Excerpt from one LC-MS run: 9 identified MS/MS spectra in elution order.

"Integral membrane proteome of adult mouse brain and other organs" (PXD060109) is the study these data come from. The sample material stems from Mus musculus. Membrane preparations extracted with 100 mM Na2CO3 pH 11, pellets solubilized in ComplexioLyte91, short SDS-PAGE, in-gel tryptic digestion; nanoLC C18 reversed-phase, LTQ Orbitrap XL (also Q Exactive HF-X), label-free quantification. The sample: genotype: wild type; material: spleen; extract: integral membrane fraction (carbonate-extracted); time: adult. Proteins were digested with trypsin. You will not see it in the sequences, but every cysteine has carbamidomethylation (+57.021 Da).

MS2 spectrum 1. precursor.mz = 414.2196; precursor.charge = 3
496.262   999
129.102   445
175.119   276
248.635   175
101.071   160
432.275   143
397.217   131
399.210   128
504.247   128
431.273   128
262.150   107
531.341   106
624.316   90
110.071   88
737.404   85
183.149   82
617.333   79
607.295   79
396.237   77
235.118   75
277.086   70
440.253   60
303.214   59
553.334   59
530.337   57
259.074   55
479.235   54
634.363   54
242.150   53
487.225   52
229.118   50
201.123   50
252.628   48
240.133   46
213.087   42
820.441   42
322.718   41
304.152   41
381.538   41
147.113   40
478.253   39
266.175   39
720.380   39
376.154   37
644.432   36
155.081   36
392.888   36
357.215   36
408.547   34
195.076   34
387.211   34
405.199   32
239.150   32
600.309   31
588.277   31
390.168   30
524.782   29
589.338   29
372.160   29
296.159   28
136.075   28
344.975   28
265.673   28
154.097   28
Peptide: KVEM[Oxidation]LQPHSR [confident, 99%]
Formula: C52H89N17O16S
Error: -1.9 ppm
Observed mass: 1239.637 Da
Matched peaks: imm. Q = 101.071, imm. H = 110.071, y1 = 175.119, VE-CO internal = 201.123, VE internal = 229.118, PH internal = 235.118, LQ internal = 242.150, y4++ = 248.635, b4++ = 252.628, EM[Oxidation]-H2O internal = 259.074, y2 = 262.150, EM[Oxidation] internal = 277.086, y5-NH3++ = 304.152, b3 = 357.215, EM[Oxidation]L-H2O internal = 372.160, VEM[Oxidation] internal = 376.154, EM[Oxidation]L internal = 390.168, p-CH4SO+++ = 392.888, y3 = 399.210, p-NH3+++ = 408.547, b4-CH4SO = 440.253, y4-H2O = 478.253, y4-NH3 = 479.235, b4-NH3 = 487.225, y4 = 496.262, b4 = 504.247, b5-CH4SO = 553.334, a5 = 589.338, b5-NH3 = 600.309, y5-NH3 = 607.295, b5 = 617.333, y5 = 624.316, y6-NH3 = 720.380, y6 = 737.404, y7-CH4SO = 820.441

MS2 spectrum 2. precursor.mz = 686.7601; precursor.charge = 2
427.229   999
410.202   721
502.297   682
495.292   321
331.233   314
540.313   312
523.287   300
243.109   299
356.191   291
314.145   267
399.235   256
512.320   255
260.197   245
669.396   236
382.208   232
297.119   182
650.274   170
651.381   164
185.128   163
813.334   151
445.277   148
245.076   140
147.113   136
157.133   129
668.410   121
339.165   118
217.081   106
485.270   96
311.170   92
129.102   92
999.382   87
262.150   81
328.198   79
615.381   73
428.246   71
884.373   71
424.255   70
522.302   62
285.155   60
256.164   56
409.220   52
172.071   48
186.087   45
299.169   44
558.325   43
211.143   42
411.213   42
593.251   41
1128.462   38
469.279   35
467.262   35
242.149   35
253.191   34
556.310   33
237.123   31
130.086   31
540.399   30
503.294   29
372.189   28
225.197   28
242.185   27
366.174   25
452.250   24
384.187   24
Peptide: DEEDAYGSEDSR [fairly confident, 90%]
Formula: C53H77N15O28
Error: -0.4 ppm
Observed mass: 1371.506 Da
Matched peaks: a2 = 217.081, b2 = 245.076, y2 = 262.150, y5 = 593.251, y6 = 650.274, y7 = 813.334, y8 = 884.373

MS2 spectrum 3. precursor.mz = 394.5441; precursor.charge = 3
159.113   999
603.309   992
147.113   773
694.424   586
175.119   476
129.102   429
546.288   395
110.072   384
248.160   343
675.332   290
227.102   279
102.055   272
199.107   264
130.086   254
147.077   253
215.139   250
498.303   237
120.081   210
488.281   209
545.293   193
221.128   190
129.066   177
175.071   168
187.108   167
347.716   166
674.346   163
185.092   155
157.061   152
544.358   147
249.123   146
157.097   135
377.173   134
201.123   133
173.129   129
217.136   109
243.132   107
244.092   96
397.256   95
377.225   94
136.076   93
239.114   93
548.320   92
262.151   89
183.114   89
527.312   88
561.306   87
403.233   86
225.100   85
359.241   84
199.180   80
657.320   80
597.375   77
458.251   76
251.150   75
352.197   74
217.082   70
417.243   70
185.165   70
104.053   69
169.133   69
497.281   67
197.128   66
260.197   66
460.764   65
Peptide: SSSPEPVTHLK [confident, 99%]
Formula: C51H84N14O18
Error: +1.4 ppm
Observed mass: 1180.610 Da
Matched peaks: imm. E = 102.055, imm. H = 110.072, y1-H2O = 129.102, y1-NH3 = 130.086, a2 = 147.077, y1 = 147.113, b2-H2O = 157.061, b2 = 175.071, b3-H2O = 244.092, y2 = 260.197, y6++ = 347.716, THL internal = 352.197, y3 = 397.256, y7-H2O++ = 403.233, y8++ = 460.764, y4 = 498.303, PVTHL internal = 548.320, y5 = 597.375, y6 = 694.424

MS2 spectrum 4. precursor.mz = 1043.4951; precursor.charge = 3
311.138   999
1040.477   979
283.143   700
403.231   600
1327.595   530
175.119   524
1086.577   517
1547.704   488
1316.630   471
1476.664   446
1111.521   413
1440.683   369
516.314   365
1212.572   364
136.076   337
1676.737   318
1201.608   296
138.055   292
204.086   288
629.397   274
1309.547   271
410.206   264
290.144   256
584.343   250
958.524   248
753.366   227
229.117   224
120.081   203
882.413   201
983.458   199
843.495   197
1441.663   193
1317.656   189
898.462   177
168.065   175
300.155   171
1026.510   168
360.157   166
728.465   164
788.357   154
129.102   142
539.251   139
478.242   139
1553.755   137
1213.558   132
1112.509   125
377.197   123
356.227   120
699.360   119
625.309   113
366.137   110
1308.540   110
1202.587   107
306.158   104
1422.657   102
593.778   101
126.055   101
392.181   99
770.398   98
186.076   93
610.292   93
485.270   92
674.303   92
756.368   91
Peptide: KQVEVDAQQCM[Oxidation]LEILDTAGTEQFTAMR [confident, 99%]
Formula: C130H214N36O47S3
Error: +0.3 ppm
Observed mass: 3127.463 Da
Matched peaks: b2-H2O++ = 120.081, y1 = 175.119, y2 = 306.158, b3 = 356.227, y3 = 377.197, y4 = 478.242, b4 = 485.270, b5 = 584.343, b10++ = 593.778, y5 = 625.309, b6 = 699.360, y6 = 753.366, b7 = 770.398, b13++ = 788.357, y7 = 882.413, b8 = 898.462, y8 = 983.458, b9 = 1026.510, y9 = 1040.477, y10 = 1111.521, y11 = 1212.572, y12 = 1327.595, y13-H2O = 1422.657, y13 = 1440.683, y14 = 1553.755
Likely interfering peptide: FYVEACDDGADDVLIIDR, charge 2, m/z 1043.47; its peaks: y2 = 290.144, b2 = 311.138, y3 = 403.231, b3 = 410.206, y4 = 516.314, b4 = 539.251, y5 = 629.397, y6 = 728.465, y7 = 843.495, y10 = 1086.577, y11 = 1201.608, y12 = 1316.630, y13 = 1476.664, y14 = 1547.704, y15 = 1676.737

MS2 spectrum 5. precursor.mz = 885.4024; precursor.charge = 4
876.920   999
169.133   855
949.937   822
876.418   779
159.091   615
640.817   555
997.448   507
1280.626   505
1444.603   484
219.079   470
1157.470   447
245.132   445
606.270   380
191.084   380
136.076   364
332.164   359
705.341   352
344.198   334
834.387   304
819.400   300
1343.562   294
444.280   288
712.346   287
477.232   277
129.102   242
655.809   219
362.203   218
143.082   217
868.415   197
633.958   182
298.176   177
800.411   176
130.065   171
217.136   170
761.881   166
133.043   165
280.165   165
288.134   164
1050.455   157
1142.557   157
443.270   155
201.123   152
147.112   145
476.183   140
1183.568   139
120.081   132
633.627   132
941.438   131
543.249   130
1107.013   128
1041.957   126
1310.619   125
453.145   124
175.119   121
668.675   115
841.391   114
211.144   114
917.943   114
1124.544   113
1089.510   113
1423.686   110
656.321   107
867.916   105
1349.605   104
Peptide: SMLLNYQHHWIVDNM[Oxidation]PVTWCYEVEDSQK [confident, 99%]
Formula: C157H228N40O48S3
Error: +0.4 ppm
Observed mass: 3537.580 Da
Matched peaks: y1-H2O = 129.102, imm. C(cam) = 133.043, imm. Y = 136.076, y1 = 147.112, imm. W = 159.091, a2 = 191.084, VT internal = 201.123, ML-CO internal = 217.136, b2 = 219.079, ML internal = 245.132, PVT-H2O internal = 280.165, TW internal = 288.134, PVT internal = 298.176, b3 = 332.164, y3-H2O = 344.198, y3 = 362.203, CYE internal = 453.145, VDNM[Oxidation] internal = 476.183, y4 = 477.232, y5 = 606.270, b15+++ = 633.627, b15+++ M+1 = 633.958, b10++ = 655.809, y6 = 705.341, b11++ = 712.346, b12++ = 761.881, b13++ = 819.400, y7 = 834.387, b14-NH3++ = 867.916, b14-NH3++ M+1 = 868.415, b14++ = 876.418, b14++ M+1 = 876.920, b15-NH3++ = 941.438, b15++ = 949.937, y8 = 997.448, b18-H2O++ = 1089.510, b9 = 1124.544, y9 = 1157.470, b10 = 1310.619, y10 = 1343.562, b11 = 1423.686, y11 = 1444.603

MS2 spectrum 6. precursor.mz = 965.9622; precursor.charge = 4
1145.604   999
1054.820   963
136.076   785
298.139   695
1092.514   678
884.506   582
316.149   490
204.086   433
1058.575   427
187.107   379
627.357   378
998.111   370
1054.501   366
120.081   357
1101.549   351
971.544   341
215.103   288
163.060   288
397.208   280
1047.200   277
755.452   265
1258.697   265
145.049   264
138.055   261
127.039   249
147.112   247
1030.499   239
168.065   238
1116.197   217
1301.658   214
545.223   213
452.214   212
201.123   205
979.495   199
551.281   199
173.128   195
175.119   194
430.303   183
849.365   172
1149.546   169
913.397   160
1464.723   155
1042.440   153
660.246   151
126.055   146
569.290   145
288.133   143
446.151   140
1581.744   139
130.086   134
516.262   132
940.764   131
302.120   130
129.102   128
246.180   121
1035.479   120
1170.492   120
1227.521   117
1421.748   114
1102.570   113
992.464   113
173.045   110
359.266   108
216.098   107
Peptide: DVTVTAIGIGDMFHETHESENLYSIACDKPQQVR [fairly confident, 90%]
Formula: C165H258N46O57S2
Error: +1.3 ppm
Observed mass: 3859.820 Da
Matched peaks: imm. F = 120.081, imm. Y = 136.076, y1 = 175.119, a2 = 187.107, b2 = 215.103, b3-H2O = 298.139, b3 = 316.149, b4-H2O = 397.208, b5 = 516.262, y9++ = 551.281, b6-H2O = 569.290, y5 = 627.357, y6 = 755.452, y8 = 1030.499, y26+++ = 1035.479, y27+++ = 1054.501, y9 = 1101.549, y30+++ = 1149.546, y11 = 1301.658, y12 = 1464.723

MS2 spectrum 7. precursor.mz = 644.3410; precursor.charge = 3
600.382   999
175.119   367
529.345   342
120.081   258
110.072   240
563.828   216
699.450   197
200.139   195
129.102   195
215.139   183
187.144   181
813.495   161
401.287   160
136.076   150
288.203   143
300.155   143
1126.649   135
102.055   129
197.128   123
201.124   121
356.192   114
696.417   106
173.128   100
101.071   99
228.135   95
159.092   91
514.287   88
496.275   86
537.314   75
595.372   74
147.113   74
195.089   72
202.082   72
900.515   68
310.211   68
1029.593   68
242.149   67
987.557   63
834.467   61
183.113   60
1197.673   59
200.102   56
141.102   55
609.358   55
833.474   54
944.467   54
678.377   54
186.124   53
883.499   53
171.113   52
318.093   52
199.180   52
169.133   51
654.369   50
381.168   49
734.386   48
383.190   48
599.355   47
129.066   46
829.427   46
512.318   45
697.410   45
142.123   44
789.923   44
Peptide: LTIGELSDDSSNVAQLIR [confident, 99%]
Formula: C81H139N23O31
Error: +0.2 ppm
Observed mass: 1930.001 Da
Matched peaks: imm. Q = 101.071, imm. E = 102.055, IG internal = 171.113, LS-CO internal = 173.128, y1 = 175.119, LS-H2O internal = 183.113, a2 = 187.144, b2-H2O = 197.128, AQ internal = 200.102, LS internal = 201.124, SN internal = 202.082, b2 = 215.139, QL internal = 242.149, y2 = 288.203, IGE internal = 300.155, b3-H2O = 310.211, SDD internal = 318.093, y3 = 401.287, b5-H2O = 496.275, y4-NH3 = 512.318, b5 = 514.287, y4 = 529.345, y5 = 600.382, b6-H2O = 609.358, y6 = 699.450, y7 = 813.495, b8 = 829.427, y8-NH3 = 883.499, y9 = 987.557

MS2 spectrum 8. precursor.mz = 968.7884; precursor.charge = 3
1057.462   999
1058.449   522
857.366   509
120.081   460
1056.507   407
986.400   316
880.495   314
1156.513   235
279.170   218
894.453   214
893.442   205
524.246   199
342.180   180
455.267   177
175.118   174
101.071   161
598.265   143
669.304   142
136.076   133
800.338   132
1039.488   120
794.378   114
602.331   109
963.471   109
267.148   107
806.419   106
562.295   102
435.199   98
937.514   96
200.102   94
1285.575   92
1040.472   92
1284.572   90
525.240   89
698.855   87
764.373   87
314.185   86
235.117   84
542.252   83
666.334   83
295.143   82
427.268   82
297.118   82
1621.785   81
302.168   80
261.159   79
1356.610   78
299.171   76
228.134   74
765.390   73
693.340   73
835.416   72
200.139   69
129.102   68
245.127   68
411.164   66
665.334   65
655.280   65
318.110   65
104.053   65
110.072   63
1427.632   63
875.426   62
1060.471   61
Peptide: EGQNLMLPHLVDMAAQVAEGMAYMER [fairly confident, 90%]
Formula: C123H198N34O39S4
Error: -0.2 ppm
Observed mass: 2903.343 Da
Matched peaks: imm. Q = 101.071, imm. M = 104.053, imm. H = 110.072, imm. Y = 136.076, y1 = 175.118, AQ internal = 200.102, NL-CO internal = 200.139, NL internal = 228.134, PH internal = 235.117, b3-H2O = 297.118, AQV internal = 299.171, DMA internal = 318.110, b4-H2O = 411.164, y3 = 435.199, LMLP internal = 455.267, b5-H2O = 524.246, b5-NH3 = 525.240, b5 = 542.252, PHLVD internal = 562.295, y4 = 598.265, b6-H2O = 655.280, b12-H2O++ = 665.334, y5 = 669.304, PHLVDM internal = 693.340, y6 = 800.338, y7 = 857.366, y8 = 986.400, y9 = 1057.462, y10 = 1156.513, y11 = 1284.572, y11 M+1 = 1285.575, b25-H2O++ = 1356.610

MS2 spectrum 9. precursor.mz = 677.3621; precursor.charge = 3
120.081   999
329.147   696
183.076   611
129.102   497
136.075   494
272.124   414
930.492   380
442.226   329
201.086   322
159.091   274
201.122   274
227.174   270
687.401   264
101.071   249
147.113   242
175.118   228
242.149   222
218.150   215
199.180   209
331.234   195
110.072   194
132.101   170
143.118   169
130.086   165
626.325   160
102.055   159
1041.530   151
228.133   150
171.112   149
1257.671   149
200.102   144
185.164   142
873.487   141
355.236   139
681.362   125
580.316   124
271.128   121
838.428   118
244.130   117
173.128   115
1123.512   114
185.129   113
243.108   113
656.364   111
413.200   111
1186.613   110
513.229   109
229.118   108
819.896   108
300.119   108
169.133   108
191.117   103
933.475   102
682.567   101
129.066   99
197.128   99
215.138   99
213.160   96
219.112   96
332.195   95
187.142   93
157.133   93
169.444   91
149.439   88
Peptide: [Acetyl]-SAAGILAFAQQGWEQVLAK [confident, 99%]
Formula: C93H144N24O27
Error: +0.6 ppm
Observed mass: 2029.064 Da
Matched peaks: imm. Q = 101.071, a1 = 102.055, imm. F = 120.081, AG internal = 129.066, y1-H2O = 129.102, y1-NH3 = 130.086, GI-CO internal = 143.118, y1 = 147.113, LA-CO internal = 157.133, imm. W = 159.091, GI internal = 171.112, b2-H2O = 183.076, LA internal = 185.129, VL-CO internal = 185.164, AF-CO internal = 191.117, IL-CO internal = 199.180, AQ internal = 200.102, b2 = 201.086, y2-NH3 = 201.122, VL internal = 213.160, y2 = 218.150, AF internal = 219.112, IL internal = 227.174, QV internal = 228.133, AGI internal = 242.149, a3 = 244.130, b3 = 272.124, b4 = 329.147, y3 = 331.234, LAF internal = 332.195, AGIL internal = 355.236, b5 = 442.226, y6 = 687.401, y7 = 873.487, y8 = 930.492, y9-NH3 = 1041.530, y10 = 1186.613, y11 = 1257.671